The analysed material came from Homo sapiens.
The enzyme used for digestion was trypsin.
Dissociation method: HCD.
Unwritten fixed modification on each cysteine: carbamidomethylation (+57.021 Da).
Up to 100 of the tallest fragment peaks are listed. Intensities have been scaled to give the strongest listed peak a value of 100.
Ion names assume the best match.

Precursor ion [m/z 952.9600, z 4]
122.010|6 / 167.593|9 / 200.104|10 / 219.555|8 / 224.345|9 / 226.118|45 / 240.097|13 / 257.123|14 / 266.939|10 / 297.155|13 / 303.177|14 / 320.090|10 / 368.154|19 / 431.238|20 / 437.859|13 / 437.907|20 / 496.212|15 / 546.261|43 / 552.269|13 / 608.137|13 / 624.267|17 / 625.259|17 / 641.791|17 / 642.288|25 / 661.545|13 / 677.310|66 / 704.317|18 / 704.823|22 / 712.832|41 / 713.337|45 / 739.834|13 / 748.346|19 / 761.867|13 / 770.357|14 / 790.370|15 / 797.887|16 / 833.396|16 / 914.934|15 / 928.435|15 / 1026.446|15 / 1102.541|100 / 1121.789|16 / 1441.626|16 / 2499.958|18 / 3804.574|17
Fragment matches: 303.177 [y2], 431.238 [y3], 546.261 [y4], 1102.541 [y9], 914.934 [y16++], 642.288 [b5], 770.357 [b6], 1026.446 [b8], 240.097 [b2-H2O], 368.154 [b3-H2O], 496.212 [b4-H2O], 624.267 [b5-H2O], 625.259 [b5-NH3], 297.155 [int PQA]
Top candidate: QEQQQQQQQQAAAVAAAATPQAQSSQPQSMLDQQR as its M+1 isotope (low)
Neutral mass: 3807.811 Da (M+1 peak)